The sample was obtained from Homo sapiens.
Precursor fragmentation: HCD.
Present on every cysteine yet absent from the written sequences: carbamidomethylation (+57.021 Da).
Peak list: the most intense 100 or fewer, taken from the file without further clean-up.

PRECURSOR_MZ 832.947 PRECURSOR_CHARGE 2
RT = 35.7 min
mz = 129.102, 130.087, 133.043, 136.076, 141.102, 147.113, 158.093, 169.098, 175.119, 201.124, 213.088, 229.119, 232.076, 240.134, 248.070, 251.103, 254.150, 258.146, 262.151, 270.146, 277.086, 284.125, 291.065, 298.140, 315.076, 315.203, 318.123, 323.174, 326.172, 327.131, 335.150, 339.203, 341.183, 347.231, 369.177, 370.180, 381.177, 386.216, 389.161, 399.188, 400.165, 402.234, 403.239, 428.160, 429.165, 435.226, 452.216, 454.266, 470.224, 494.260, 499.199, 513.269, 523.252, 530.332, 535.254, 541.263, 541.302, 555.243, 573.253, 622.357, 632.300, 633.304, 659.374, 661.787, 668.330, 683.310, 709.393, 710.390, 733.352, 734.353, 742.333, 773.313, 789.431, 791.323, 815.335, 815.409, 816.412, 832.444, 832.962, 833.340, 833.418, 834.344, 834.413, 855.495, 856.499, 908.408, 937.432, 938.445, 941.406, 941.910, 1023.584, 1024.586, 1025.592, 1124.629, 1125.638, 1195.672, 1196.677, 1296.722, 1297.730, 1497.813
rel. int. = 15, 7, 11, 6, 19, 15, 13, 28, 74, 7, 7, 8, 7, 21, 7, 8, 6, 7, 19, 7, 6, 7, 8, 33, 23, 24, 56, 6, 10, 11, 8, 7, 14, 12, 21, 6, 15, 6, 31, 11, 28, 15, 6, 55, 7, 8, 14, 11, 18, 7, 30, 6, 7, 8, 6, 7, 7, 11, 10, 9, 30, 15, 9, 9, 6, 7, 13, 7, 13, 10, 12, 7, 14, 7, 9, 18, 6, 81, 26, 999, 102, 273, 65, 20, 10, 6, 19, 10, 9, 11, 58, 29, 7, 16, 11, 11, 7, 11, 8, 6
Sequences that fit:
1. APAETATPAPVEKSPAK [0.99]
Matched intensity: 19% | Source protein: Histone H1.5 (H1-5, P16401) | Protein's organism: Homo sapiens | Residues the ladder does not order: A1-P2, P8-A9, P10-V11, P15-A16
Assignments: 129.102 = y1-18, 130.087 = y1-17, 141.102 = a2, 147.113 = y1, 169.098 = b2, 201.124 = y2-17, 240.134 = b3, 270.146 = internal ATP, 298.140 = internal PAE, 315.203 = y3, 326.172 = internal PVE, 341.183 = a4, 369.177 = b4, 370.180 = b4+i, 399.188 = internal PAET, 402.234 = y4, 403.239 = y4+i, 452.216 = b5-18, 454.266 = internal PVEK, 470.224 = b5, 494.260 = internal PAPVE, 513.269 = a6, 523.252 = b6-18, 530.332 = y5, 541.263 = b6, 541.302 = internal PVEKS, 622.357 = internal PAPVEK, 659.374 = y6, 855.495 = y8, 856.499 = y8+i, 1023.584 = y10, 1024.586 = y10+i, 1025.592 = y10+2i, 1124.629 = y11, 1125.638 = y11+i, 1195.672 = y12, 1196.677 = y12+i, 1296.722 = y13, 1297.730 = y13+i